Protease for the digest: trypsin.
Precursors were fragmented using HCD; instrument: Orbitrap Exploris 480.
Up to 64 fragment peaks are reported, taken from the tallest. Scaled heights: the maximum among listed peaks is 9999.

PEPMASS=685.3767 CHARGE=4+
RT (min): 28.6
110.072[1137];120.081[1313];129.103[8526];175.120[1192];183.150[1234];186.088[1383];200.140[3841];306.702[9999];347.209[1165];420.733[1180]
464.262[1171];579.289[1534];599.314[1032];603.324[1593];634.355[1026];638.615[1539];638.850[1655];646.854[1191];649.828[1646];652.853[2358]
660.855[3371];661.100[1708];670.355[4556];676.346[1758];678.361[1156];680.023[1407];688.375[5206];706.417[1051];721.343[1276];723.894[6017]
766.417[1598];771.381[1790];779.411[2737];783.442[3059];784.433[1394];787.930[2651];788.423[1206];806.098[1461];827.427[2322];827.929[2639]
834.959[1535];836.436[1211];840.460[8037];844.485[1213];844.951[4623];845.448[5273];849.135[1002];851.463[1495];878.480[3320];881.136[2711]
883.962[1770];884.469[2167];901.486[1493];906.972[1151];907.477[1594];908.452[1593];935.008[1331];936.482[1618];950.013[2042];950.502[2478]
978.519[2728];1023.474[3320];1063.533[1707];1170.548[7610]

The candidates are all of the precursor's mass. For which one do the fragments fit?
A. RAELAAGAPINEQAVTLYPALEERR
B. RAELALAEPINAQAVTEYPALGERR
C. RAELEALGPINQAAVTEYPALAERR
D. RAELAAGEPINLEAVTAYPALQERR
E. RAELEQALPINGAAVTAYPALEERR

C, which is RAELEALGPINQAAVTEYPALAERR.

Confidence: 99%
Fragment ions: 175.12 y1 | 603.32 y10^2 | 652.85 y11^2 | 688.38 y12^2 | 723.89 y13^2 | 787.93 y14^2 | 844.95 y15^2 | 901.49 y16^2 | 950.01 y17^2 | 978.52 y18^2 | 599.31 b5 | 670.36 b6 | 783.44 b7 | 840.46 b8 | 420.73 b8^2 | 646.85 b12^2 | 779.41 y14-17^2 | 836.44 y15-17^2 | 766.42 b7-17 | 845.45 y15^2 M+1
Apparently also in the isolation window: AKFDETVDAAFR (2+), giving 200.14 b2 | 347.21 b3 | 464.26 y4 | 579.29 y5 | 678.36 y6 | 908.45 y8 | 1023.47 y9 | 1170.55 y10